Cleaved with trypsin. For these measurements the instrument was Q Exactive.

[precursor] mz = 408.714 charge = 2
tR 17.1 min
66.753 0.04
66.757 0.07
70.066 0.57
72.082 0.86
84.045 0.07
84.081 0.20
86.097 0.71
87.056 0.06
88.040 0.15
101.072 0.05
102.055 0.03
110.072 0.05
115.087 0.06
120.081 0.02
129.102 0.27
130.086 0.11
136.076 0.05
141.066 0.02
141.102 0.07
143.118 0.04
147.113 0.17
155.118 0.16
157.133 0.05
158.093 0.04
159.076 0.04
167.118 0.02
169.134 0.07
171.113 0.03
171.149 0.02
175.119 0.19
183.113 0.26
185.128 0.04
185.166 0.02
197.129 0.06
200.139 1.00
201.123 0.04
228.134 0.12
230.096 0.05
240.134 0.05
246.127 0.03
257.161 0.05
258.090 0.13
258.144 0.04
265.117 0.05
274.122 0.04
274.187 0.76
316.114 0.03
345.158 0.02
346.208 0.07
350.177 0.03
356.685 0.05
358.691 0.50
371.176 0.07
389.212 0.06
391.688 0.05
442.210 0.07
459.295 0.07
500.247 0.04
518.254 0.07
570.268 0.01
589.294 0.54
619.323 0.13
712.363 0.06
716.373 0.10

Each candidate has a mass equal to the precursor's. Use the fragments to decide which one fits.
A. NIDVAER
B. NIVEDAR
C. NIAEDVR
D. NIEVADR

(C)
Matched b and y ions stand at 3 for A, 3 for B, 6 for C and 3 for D.

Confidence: 99%
Interpreted peaks:
m/z 175.119: y1
m/z 274.187: y2
m/z 389.212: y3
m/z 518.254: y4
m/z 589.294: y5
m/z 228.134: b2
m/z 158.093: y1-NH3
m/z 257.161: y2-NH3
m/z 500.247: y4-H2O
m/z 87.056: a1
m/z 200.139: a2
m/z 157.133: int(IA-CO)
m/z 185.128: int(IA)
m/z 316.114: int(AED)
m/z 72.082: Imm-V
m/z 84.045: Imm-E-H2O
m/z 86.097: Imm-L/I
m/z 88.040: Imm-D
m/z 102.055: Imm-E
Probable co-eluting peptide: VPC(+57.02)IAQK [z=2] - y1 147.113, b2 197.129, y3 346.208, y4 459.295, y5 619.323, y6 716.373